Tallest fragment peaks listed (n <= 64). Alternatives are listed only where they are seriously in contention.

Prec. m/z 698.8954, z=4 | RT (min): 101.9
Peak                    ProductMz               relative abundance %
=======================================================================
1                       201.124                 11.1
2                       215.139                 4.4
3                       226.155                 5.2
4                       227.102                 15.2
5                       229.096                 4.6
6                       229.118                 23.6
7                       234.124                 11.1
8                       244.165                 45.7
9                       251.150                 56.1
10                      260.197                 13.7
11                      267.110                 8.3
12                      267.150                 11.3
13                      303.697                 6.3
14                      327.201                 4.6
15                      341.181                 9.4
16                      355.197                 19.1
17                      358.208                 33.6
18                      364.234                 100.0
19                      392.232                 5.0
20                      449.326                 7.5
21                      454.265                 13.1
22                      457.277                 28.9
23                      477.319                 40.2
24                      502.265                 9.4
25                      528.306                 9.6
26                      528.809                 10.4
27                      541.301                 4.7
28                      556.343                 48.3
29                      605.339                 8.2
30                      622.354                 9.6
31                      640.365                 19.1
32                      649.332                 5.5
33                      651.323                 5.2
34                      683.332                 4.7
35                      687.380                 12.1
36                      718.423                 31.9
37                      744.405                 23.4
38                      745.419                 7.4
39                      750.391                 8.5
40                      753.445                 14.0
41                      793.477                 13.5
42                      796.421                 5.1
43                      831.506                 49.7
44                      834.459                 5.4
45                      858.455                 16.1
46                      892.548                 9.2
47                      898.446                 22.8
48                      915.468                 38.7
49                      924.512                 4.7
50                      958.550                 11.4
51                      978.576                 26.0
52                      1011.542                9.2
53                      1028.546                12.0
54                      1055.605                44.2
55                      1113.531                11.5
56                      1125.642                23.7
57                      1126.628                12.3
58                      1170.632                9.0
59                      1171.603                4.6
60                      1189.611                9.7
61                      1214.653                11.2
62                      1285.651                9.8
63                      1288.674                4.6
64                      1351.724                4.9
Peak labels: y2 244.165 | y3 358.208 | y4 457.277 | y5 556.343 | y6 687.380 | y7 744.405 | y8 858.455 | y9 915.468 | y10 1028.546 | y12 1214.653 | y16++ 834.459 | b2 251.150 | b3 364.234 | b4 477.319 | b7 718.423 | b8 831.506 | b9 978.576 | b10 1125.642 | y2-H2O 226.155 | y3-NH3 341.181 | y9-NH3 898.446 | int. PE 227.102 | int. PEK 355.197 | int. PEKV 454.265 | int. FPEK 502.265 | int. PEKVSV 640.365 | int. PSGIFF 649.332
Match: LHLIPSGIFFPEKVSVIGNGMVVNPK - 99%
Mods: none; Matched intensity: 67%; Cleavages seen: 17 of 25; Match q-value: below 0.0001; Taxon: Streptococcus mutans; Neutral mass: 2791.552 Da

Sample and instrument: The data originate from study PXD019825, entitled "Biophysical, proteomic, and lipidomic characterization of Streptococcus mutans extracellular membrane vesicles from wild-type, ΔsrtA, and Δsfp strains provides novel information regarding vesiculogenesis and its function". Taxonomy: Streptococcus mutans serotype C. Conditions of this sample: material: cytoplasmic membrane; medium: Terleckyj defined medium; genotype: srtA deletion. The peptides come from proteins digested with trypsin. Tandem mass spectra were obtained on Q Exactive HF.